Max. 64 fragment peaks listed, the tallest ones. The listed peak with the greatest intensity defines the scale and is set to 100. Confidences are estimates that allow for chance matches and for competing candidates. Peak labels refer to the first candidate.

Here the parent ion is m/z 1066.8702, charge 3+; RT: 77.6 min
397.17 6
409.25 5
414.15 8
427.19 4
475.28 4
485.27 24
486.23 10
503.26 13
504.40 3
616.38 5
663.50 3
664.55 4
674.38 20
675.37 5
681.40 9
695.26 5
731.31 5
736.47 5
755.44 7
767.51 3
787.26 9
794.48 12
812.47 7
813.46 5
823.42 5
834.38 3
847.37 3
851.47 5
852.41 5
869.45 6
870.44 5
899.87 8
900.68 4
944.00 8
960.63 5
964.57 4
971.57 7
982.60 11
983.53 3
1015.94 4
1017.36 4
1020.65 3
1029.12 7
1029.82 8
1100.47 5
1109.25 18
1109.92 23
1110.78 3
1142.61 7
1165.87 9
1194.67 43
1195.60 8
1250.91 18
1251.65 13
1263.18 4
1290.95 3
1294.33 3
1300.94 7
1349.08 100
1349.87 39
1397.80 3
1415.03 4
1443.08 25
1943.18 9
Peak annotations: y6 = 674.38 | y12 = 1397.80 | y17++ = 971.57 | y18++ = 1029.12 | y19++ = 1109.25 | y20++ = 1165.87 | y22++ = 1250.91 | y24++ = 1349.08 | y24+++ = 899.87 | y26++ = 1443.08 | b6 = 503.26 | b9 = 812.47 | b11 = 982.60 | b12 = 1142.61 | b15++ = 731.31 | b24++ = 1263.18 | b6-H2O = 485.27 | b8-H2O = 681.40 | b9-H2O = 794.48 | b10-H2O = 851.47 | b11-H2O = 964.57 | a6 = 475.28 | b6-H2O iso1 = 486.23 | b6 iso1 = 504.40 | y6 iso1 = 675.37 | b11 iso1 = 983.53
Match: AATAGMPVLGIC[Carbamidomethyl]N[Deamidated]GFQVLC[Carbamidomethyl]EAHLLPGTLMR
Conf.: fairly high
Modifications: carbamidomethylation on C12, deamidation on N13 and carbamidomethylation on C19 | Calculated monoisotopic mass: 3197.5858 Da | Precursor error: +0.9 ppm | Intensity explained: 54% | Bond coverage: 11 of 29 | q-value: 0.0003 | Protein match: Phosphoribosylformylglycinamidine synthase subunit PurQ (purQ, U1GIJ7) | Observed mass: 3197.589 Da

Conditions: The specimen is from Cutibacterium granulosum DSM 20700. Peptides were generated by digestion with trypsin. Fragmentation by CID; spectra measured on Orbitrap Fusion Lumos. Fragments were measured at unit resolution, so match them within 0.5 m/z.